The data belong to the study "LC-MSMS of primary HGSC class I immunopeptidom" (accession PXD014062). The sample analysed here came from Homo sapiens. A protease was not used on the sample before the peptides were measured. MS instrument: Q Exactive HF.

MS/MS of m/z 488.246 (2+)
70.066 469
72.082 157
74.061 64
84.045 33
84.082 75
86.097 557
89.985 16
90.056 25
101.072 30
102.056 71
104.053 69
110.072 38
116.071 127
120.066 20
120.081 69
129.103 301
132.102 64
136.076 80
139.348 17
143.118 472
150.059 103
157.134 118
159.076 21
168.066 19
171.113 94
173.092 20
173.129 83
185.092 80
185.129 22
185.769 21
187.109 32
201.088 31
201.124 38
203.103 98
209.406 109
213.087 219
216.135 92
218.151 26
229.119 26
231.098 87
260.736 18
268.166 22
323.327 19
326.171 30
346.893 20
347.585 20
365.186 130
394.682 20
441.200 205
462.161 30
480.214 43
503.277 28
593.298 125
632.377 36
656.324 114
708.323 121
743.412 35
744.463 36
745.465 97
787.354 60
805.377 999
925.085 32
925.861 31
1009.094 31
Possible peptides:
1. GLPDIDSKM 0.99
PTMs: none
Theoretical neutral mass: 974.4743 Da
Intensity explained: 64%
Bond coverage: 6 of 8
Protein: Protein unc-93 homolog B1 (UNC93B1, Q9H1C4)
Protein's organism: Homo sapiens
Fragment assignments: 805.377 = y7+ | 86.097 = Imm-L/I | 143.118 = a2+ | 70.066 = Imm-P | 213.087 = int(PD) | 441.200 = int(PDID) | 365.186 = y3+ | 593.298 = y5+ | 708.323 = y6+ | 656.324 = int(PDIDSK) | 150.059 = y1+ | 171.113 = b2+ | 216.135 = int(SK) | 185.092 = int(PD-CO) | 84.082 = Imm-K-NH3 | 104.053 = Imm-M | 480.214 = y4+ | 201.124 = int(DI-CO) | 326.171 = int(LPD) | 229.119 = int(DI) | 268.166 = b3+ | 394.682 = y7-NH3++